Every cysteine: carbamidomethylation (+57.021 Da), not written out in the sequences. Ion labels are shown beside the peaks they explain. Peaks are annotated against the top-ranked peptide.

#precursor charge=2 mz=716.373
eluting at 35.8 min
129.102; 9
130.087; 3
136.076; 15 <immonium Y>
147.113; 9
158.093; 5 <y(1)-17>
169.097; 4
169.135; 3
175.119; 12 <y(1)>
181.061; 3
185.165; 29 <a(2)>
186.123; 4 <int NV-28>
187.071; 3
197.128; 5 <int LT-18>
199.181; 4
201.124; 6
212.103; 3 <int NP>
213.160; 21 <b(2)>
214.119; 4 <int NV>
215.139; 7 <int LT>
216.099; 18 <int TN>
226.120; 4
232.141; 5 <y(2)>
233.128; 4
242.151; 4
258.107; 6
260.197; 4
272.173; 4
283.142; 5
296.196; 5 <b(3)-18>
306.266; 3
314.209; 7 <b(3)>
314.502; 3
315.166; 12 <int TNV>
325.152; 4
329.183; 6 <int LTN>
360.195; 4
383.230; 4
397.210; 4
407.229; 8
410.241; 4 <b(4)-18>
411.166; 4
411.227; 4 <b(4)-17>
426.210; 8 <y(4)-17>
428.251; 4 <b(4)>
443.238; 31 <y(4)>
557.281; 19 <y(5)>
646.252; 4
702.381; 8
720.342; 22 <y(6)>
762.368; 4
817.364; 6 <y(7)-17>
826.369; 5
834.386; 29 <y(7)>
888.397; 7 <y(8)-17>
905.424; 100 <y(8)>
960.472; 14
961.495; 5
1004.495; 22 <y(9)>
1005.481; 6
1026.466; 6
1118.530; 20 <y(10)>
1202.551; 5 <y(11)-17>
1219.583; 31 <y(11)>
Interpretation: VLTNVANYNPNGR [confident, 99%]
Monoisotopic mass: 1430.7266 Da
Matched intensity: 74%
Cleavages seen: 10 of 12
Measured neutral mass: 1430.731 Da
Peptide ends: one end was not made by the enzyme
Residues the ladder does not order: V1-L2, P10-N11

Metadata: Peptides were generated by digestion with trypsin. The spectra were recorded on Orbitrap Fusion Lumos.